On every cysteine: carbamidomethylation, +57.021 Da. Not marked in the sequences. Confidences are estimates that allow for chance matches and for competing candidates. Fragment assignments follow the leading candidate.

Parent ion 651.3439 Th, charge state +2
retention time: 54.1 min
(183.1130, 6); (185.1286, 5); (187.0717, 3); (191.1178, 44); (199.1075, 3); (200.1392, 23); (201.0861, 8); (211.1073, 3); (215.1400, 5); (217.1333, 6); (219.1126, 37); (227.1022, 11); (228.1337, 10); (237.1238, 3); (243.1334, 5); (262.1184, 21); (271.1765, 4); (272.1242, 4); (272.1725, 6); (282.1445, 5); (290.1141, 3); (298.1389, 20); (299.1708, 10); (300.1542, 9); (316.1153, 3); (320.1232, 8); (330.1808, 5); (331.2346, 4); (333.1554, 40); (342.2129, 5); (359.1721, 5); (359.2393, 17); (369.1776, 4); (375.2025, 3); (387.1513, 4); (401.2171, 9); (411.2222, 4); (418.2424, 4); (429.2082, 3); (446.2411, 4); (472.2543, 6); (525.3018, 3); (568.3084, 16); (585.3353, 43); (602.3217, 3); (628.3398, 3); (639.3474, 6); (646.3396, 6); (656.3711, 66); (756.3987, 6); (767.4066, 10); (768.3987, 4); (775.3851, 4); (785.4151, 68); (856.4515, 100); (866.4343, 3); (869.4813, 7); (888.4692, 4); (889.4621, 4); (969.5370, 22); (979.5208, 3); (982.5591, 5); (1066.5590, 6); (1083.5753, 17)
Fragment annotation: 359.2393 y3+ +ALR | 585.3353 y5+ +PE | 656.3711 y6+ +A | 785.4151 y7+ +E | 856.4515 y8+ +A | 969.5370 y9+ +L | 1083.5753 y10+ +N | 219.1126 b2+ +AF | 333.1554 b3+ +N | 446.2411 b4+ +L | 271.1765 y2-NH3+ | 342.2129 y3-NH3+ | 568.3084 y5-NH3+ | 639.3474 y6-NH3+ | 767.4066 y7-H2O+ | 1066.5590 y10-NH3+ | 429.2082 b4-NH3+ | 191.1178 a2+ | 418.2424 a4+ | 185.1286 LA internal | 199.1075 PE-CO internal | 200.1392 NL-CO internal | 201.0861 AE internal | 227.1022 PE internal | 228.1337 NL internal | 262.1184 FN internal | 272.1242 AEA internal | 298.1389 EAP internal | 299.1708 NLA internal | 369.1776 AEAP internal | 375.2025 FNL internal | 411.2222 PEAL internal
Assignment: AFNLAEAPEALR 0.99
Modified residues: none | Molecular formula: C58H92N16O18 | Explained intensity: 80% | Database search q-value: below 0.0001 | Species: Leishmania mexicana

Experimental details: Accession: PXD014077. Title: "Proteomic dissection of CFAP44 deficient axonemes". Taxonomy: Leishmania mexicana MHOM/GT/2001/U1103. The sample: strain: MHOM/GT/2001/U1103 Cas9 T7; material: flagellar skeletons (axonemes) of promastigotes; genotype: parental (Cas9 T7); extract: detergent- and salt-insoluble flagellar skeleton fraction. Peptides were generated by digestion with trypsin. MS/MS on Q Exactive, fragmentation by HCD.